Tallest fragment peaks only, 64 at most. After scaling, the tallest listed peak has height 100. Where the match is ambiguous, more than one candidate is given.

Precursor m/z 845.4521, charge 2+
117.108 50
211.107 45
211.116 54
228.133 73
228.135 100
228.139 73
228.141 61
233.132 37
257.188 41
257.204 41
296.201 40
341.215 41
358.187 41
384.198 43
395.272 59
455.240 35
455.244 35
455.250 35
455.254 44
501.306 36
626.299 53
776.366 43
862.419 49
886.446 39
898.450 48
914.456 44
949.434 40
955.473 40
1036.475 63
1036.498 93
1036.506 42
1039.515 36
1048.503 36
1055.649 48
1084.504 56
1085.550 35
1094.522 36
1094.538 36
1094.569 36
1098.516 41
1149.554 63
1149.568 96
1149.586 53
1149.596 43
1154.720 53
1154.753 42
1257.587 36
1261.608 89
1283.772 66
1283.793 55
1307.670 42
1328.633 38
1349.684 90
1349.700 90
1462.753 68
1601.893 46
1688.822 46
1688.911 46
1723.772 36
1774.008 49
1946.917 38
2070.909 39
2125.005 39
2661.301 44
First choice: VQISILSSKVVESGED [secure, 99%]
PTMs: none | Elemental formula: C72H124N18O28 | Precursor mass error: +3.8 ppm | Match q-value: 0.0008 | Source protein: Platelet endothelial cell adhesion molecule (PECAM1, P16284) | Protein positions: 503-518 | Precursor neutral mass: 1688.890 Da | Order not shown by the fragments: V1-Q2, S4-I5, K9-V10, S13-D16
Annotation:
117.108 50 ?
211.107 45 b2-NH3+
211.116 54 ?
228.133 73 ?
228.135 100 b2+
228.139 73 ?
228.141 61 ?
233.132 37 ?
257.188 41 ?
257.204 41 ?
296.201 40 ?
341.215 41 b3+
358.187 41 ?
384.198 43 ?
395.272 59 ?
455.240 35 ?
455.244 35 ?
455.250 35 ?
455.254 44 ?
501.306 36 ?
626.299 53 ?
776.366 43 ?
862.419 49 y8+
886.446 39 ?
898.450 48 ?
914.456 44 ?
949.434 40 ?
955.473 40 ?
1036.475 63 y10+
1036.498 93 ?
1036.506 42 ?
1039.515 36 ?
1048.503 36 ?
1055.649 48 b10+
1084.504 56 ?
1085.550 35 ?
1094.522 36 ?
1094.538 36 ?
1094.569 36 ?
1098.516 41 ?
1149.554 63 ?
1149.568 96 y11+
1149.586 53 ?
1149.596 43 ?
1154.720 53 b11+
1154.753 42 ?
1257.587 36 ?
1261.608 89 ?
1283.772 66 b12+
1283.793 55 ?
1307.670 42 ?
1328.633 38 ?
1349.684 90 y13+
1349.700 90 ?
1462.753 68 y14+
1601.893 46 ?
1688.822 46 ?
1688.911 46 ?
1723.772 36 ?
1774.008 49 ?
1946.917 38 ?
2070.909 39 ?
2125.005 39 ?
2661.301 44 ?

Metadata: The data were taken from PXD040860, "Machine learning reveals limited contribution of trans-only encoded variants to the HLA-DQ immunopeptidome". The biological source of the sample is Homo sapiens. Sample details: run type: fraction series; strain: IHW09043; material: HLA-homozygous B lymphoblastoid cells; medium: RPMI with 15% fetal bovine serum and sodium pyruvate; extract: HLA-DQ-bound peptides (SPVL3 antibody affinity eluate); fraction: RP-HPLC fraction 22. These are peptides measured without any protease digest. Analysis was carried out on TripleTOF 5600.